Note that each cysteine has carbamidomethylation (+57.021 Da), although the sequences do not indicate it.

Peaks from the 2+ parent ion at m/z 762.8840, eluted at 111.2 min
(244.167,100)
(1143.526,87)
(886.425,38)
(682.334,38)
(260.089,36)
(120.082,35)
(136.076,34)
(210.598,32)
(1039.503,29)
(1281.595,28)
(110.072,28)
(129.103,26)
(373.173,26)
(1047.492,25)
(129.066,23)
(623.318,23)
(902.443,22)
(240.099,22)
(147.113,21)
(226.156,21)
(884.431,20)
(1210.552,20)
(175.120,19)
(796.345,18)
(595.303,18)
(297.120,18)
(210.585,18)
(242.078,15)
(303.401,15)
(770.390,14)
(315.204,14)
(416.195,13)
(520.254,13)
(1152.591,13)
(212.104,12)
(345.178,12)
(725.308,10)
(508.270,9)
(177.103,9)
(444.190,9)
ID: [Formyl]-SSGIIHFNYYAPK
Estimated confidence: 0.65
Next best: S[Formyl]SGIIHFNYYAPK (prob. 0.10); SS[Formyl]GIIHFNYYAPK (prob. 0.10)
Protein match: RH19679p (COX7B, Q9VVG5)
Neutral mass: 1523.753 Da
Assigned peaks, taking the likeliest candidate: 110.072 = imm. H | 120.082 = imm. F | 129.103 = y1-H2O | 136.076 = imm. Y | 147.113 = y1 | 226.156 = y2-H2O | 242.078 = b3-H2O | 244.167 = y2 | 260.089 = b3 | 315.204 = y3 | 345.178 = a4 | 373.173 = b4 | 520.254 = y8²⁺ | 623.318 = b6 | 770.390 = b7 | 884.431 = b8 | 902.443 = y7 | 1039.503 = y8 | 1047.492 = b9 | 1152.591 = y9 | 1210.552 = b10 | 1281.595 = b11

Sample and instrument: Species sampled: Drosophila melanogaster. Protease: trypsin. Fragmentation technique: HCD.